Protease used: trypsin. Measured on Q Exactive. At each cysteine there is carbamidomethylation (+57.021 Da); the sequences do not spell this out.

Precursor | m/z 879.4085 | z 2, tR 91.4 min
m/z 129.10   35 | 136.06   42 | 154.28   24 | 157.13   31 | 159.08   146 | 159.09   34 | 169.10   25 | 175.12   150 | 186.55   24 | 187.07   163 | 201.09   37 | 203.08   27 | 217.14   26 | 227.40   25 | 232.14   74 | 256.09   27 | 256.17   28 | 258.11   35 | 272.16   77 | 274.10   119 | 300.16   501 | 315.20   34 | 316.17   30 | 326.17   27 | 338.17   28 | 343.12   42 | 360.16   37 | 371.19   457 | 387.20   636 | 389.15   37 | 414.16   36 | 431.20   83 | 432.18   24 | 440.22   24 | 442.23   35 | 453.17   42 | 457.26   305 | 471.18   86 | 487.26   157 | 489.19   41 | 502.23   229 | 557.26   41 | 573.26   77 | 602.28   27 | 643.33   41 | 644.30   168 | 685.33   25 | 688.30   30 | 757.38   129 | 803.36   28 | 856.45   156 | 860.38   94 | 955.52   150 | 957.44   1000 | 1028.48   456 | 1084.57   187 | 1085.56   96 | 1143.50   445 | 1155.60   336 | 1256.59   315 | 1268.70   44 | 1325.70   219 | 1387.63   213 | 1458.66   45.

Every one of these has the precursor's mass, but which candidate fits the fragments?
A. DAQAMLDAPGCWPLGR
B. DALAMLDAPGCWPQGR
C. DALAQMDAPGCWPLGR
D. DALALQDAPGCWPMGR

B, which is DALAMLDAPGCWPQGR. Series b and y, matched ions: 3 for A, 16 for B, 7 for C and 7 for D.

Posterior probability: 99%
Assignments:
957.44	y8+
300.16	b3+
371.19	b4+
1028.48	y9+
1143.50	y10+
1256.59	y11+
457.26	y4+
502.23	b5+
1387.63	y12+
187.07	b2+
175.12	y1+
159.08	a2+
860.38	y7+
431.20	internal-AMLD
272.16	a3+
232.14	y2+
1458.66	y13+
643.33	y5+
360.16	internal-MLD
159.09	imm(W)
803.36	y6+
256.17	internal-ALA
203.08	internal-AM
169.10	internal-AP